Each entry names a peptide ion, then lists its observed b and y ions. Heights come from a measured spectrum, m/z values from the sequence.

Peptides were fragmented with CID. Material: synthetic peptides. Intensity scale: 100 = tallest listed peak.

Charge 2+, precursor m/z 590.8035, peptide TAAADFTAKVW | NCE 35
-----
173.092 2.08 [b2]
205.097 32.54 [y1]
244.129 6.10 [b3]
304.166 21.39 [y2]
315.166 5.76 [b4]
430.193 9.54 [b5]
432.261 13.11 [y3]
439.224 4.50 [b9^2]
469.243 0.14 [y8^2]
488.759 9.29 [b10^2]
503.298 11.51 [y4]
504.761 8.18 [y9^2]
540.280 0.87 [y10^2]
577.262 8.25 [b6]
604.345 15.39 [y5]
678.309 5.93 [b7]
749.346 11.54 [b8]
751.414 14.87 [y6]
866.441 17.75 [y7]
877.441 29.93 [b9]
937.478 9.43 [y8]
976.510 100.00 [b10]
1008.515 14.28 [y9]
1079.552 0.25 [y10]
-----

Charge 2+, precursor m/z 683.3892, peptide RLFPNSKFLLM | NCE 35
-----
263.142 9.25 [y2]
270.192 4.74 [b2]
326.199 1.05 [y5^2]
358.198 1.91 [b6^2]
376.226 4.50 [y3]
417.261 100.00 [b3]
422.245 2.62 [b7^2]
495.780 18.65 [b8^2]
514.314 1.28 [b4]
523.295 9.56 [y4]
548.797 41.04 [y9^2]
552.322 71.97 [b9^2]
605.339 4.01 [y10^2]
608.864 62.30 [b10^2]
628.357 31.05 [b5]
651.390 70.17 [y5]
715.389 22.92 [b6]
738.422 1.60 [y6]
843.484 31.40 [b7]
852.465 1.10 [y7]
949.518 7.86 [y8]
990.552 12.99 [b8]
1096.586 2.88 [y9]
1103.636 13.85 [b9]
1209.670 2.68 [y10]
-----

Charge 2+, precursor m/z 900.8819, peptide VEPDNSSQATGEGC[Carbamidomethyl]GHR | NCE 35
-----
312.178 0.48 [y2]
369.199 1.48 [y3]
529.230 1.14 [y4]
536.733 0.04 [y10^2]
555.241 0.18 [b5]
580.249 0.11 [y11^2]
586.251 5.50 [y5]
623.765 0.65 [y12^2]
642.273 0.21 [b6]
715.294 1.51 [y6]
729.305 0.31 [b7]
772.315 8.42 [y7]
786.826 100.00 [y15^2]
813.826 0.17 [b16^2]
857.364 1.74 [b8]
873.363 7.49 [y8]
928.401 0.69 [b9]
944.400 7.06 [y9]
1029.448 1.00 [b10]
1072.459 2.84 [y10]
1086.470 0.17 [b11]
1159.491 3.74 [y11]
1215.512 1.48 [b12]
1246.523 2.59 [y12]
1272.534 0.27 [b13]
1360.566 2.00 [y13]
1432.564 0.29 [b14]
1475.593 0.42 [y14]
1489.586 0.18 [b15]
1572.646 1.85 [y15]
1626.645 1.06 [b16]
-----

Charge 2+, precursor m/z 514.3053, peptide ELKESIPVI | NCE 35
-----
231.170 2.22 [y2]
243.134 1.20 [b2]
250.639 0.02 [b4^2]
294.155 0.05 [b5^2]
328.223 100.00 [y3]
350.697 0.09 [b6^2]
371.229 0.46 [b3]
393.242 0.46 [y7^2]
399.224 7.90 [b7^2]
441.307 3.24 [y4]
448.758 27.81 [b8^2]
500.271 0.70 [b4]
528.339 0.20 [y5]
587.304 1.58 [b5]
657.382 0.83 [y6]
700.388 43.41 [b6]
785.477 3.89 [y7]
797.440 1.20 [b7]
896.509 10.55 [b8]
898.561 0.23 [y8]
-----

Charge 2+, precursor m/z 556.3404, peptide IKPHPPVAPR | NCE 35
-----
175.119 0.73 [y1]
242.186 3.34 [b2]
270.169 0.34 [y5^2]
272.172 2.20 [y2]
287.179 0.12 [b5^2]
318.695 8.94 [y6^2]
339.239 0.59 [b3]
343.209 1.37 [y3]
385.240 0.16 [b7^2]
387.224 2.72 [y7^2]
420.758 0.98 [b8^2]
435.751 100.00 [y8^2]
442.277 1.30 [y4]
469.285 0.75 [b9^2]
476.298 9.08 [b4]
499.798 5.37 [y9^2]
539.330 4.75 [y5]
573.351 0.36 [b5]
636.383 73.05 [y6]
670.404 0.31 [b6]
769.472 1.70 [b7]
773.442 3.74 [y7]
840.509 1.25 [b8]
870.494 27.93 [y8]
937.562 0.65 [b9]
998.589 0.12 [y9]
-----

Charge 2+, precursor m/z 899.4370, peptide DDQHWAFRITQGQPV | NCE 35
-----
343.198 0.32 [y3]
359.120 0.17 [b3]
400.219 0.50 [y4]
496.179 2.95 [b4]
523.293 0.41 [y9^2]
528.278 2.59 [y5]
585.278 0.40 [b9^2]
629.325 1.54 [y6]
635.802 0.66 [b10^2]
651.851 0.45 [y11^2]
682.258 6.79 [b5]
699.831 6.03 [b11^2]
720.381 3.31 [y12^2]
728.342 4.37 [b12^2]
742.409 0.51 [y7]
753.295 5.39 [b6]
784.410 7.45 [y13^2]
792.371 100.00 [b13^2]
840.898 6.15 [b14^2]
841.924 3.02 [y14^2]
900.363 0.03 [b7]
1045.579 5.32 [y9]
1056.465 2.97 [b8]
1116.616 7.66 [y10]
1169.549 5.79 [b9]
1270.596 4.25 [b10]
1302.695 5.11 [y11]
1398.655 5.86 [b11]
1439.754 0.44 [y12]
1455.676 1.85 [b12]
1567.813 0.29 [y13]
1583.735 12.15 [b13]
-----

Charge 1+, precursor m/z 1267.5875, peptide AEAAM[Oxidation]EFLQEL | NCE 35
-----
389.203 1.25 [y3]
490.197 1.45 [b5]
502.287 1.66 [y4]
619.239 5.56 [b6]
649.356 1.22 [y5]
766.308 16.65 [b7]
778.398 2.49 [y6]
879.392 37.43 [b8]
925.434 6.62 [y7]
996.471 3.37 [y8]
1007.450 58.74 [b9]
1067.508 2.00 [y9]
1136.493 100.00 [b10]
-----

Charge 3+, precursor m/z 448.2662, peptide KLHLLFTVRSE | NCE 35
-----
148.060 5.42 [y1]
190.126 0.52 [b3^2]
196.100 0.14 [y3^2]
235.092 3.48 [y2]
242.186 2.49 [b2]
245.635 4.03 [y4^2]
246.668 4.22 [b4^2]
296.158 15.05 [y5^2]
303.210 100.00 [b5^2]
369.693 42.85 [y6^2]
376.745 97.41 [b6^2]
379.245 16.46 [b3]
391.194 22.24 [y3]
426.235 7.04 [y7^2]
427.268 40.45 [b7^2]
476.803 13.29 [b8^2]
482.777 3.99 [y8^2]
490.262 54.35 [y4]
492.329 35.47 [b4]
551.306 12.77 [y9^2]
554.853 4.70 [b9^2]
591.310 94.24 [y5]
598.369 22.38 [b10^2]
605.413 33.28 [b5]
607.848 10.98 [y10^2]
738.378 88.13 [y6]
752.482 8.79 [b6]
851.462 3.81 [y7]
853.529 1.92 [b7]
964.546 0.79 [y8]
-----

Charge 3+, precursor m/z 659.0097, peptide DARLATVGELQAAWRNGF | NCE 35
-----
187.071 0.18 [b2]
223.108 3.83 [y2]
228.632 0.45 [b4^2]
247.130 0.16 [y4^2]
264.150 0.27 [b5^2]
314.674 0.64 [b6^2]
337.151 8.11 [y3]
340.169 0.71 [y5^2]
343.172 2.00 [b3]
364.208 0.92 [b7^2]
375.688 0.85 [y6^2]
392.719 0.91 [b8^2]
411.206 2.84 [y7^2]
456.257 1.31 [b4]
457.241 9.24 [b9^2]
475.236 4.55 [y8^2]
493.252 29.74 [y4]
527.294 8.60 [b5]
531.778 3.06 [y9^2]
577.812 18.42 [b11^2]
596.299 3.45 [y10^2]
613.330 35.67 [b12^2]
624.810 2.02 [y11^2]
628.341 10.16 [b6]
648.849 2.80 [b13^2]
674.344 1.26 [y12^2]
679.331 33.40 [y5]
724.868 2.68 [y13^2]
727.410 12.68 [b7]
741.889 32.42 [b14^2]
750.368 22.92 [y6]
760.386 1.39 [y14^2]
784.431 4.21 [b8]
816.928 1.37 [y15^2]
819.939 100.00 [b15^2]
821.405 47.02 [y7]
876.961 58.54 [b16^2]
905.471 38.94 [b17^2]
913.474 20.67 [b9]
930.497 0.47 [y17^2]
949.464 6.52 [y8]
1026.558 6.90 [b10]
1062.548 0.56 [y9]
1154.616 2.10 [b11]
1191.591 0.11 [y10]
1225.654 0.68 [b12]
1248.612 0.22 [y11]
1296.691 1.24 [b13]
1347.680 0.01 [y12]
1482.770 0.01 [b14]
1638.871 0.01 [b15]
-----

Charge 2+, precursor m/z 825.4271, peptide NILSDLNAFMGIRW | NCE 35
-----
341.218 8.12 [b3]
361.198 53.08 [y2]
428.250 3.16 [b4]
474.282 4.07 [y3]
531.304 43.92 [y4]
543.277 4.71 [b5]
554.292 3.72 [y9^2]
655.322 3.92 [y11^2]
656.361 5.68 [b6]
662.344 42.53 [y5]
711.864 21.03 [y12^2]
723.382 100.00 [b13^2]
768.406 1.22 [y13^2]
770.404 12.76 [b7]
809.413 17.96 [y6]
841.441 5.68 [b8]
880.450 17.13 [y7]
988.510 13.28 [b9]
994.493 15.43 [y8]
1107.577 5.76 [y9]
1119.550 16.13 [b10]
1176.572 8.01 [b11]
1222.604 12.74 [y10]
1289.656 54.25 [b12]
1309.636 23.34 [y11]
1422.720 12.68 [y12]
1445.757 13.78 [b13]
-----

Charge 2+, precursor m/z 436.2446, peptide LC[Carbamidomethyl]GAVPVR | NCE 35
-----
175.119 0.91 [y1]
271.176 0.03 [y5^2]
274.122 35.08 [b2]
274.187 35.08 [y2]
331.143 3.79 [b3]
371.240 27.93 [y3]
379.703 27.47 [y7^2]
402.181 7.67 [b4]
470.309 14.79 [y4]
501.249 12.56 [b5]
541.346 6.23 [y5]
598.302 100.00 [b6]
598.367 100.00 [y6]
697.370 0.93 [b7]
758.398 4.14 [y7]
-----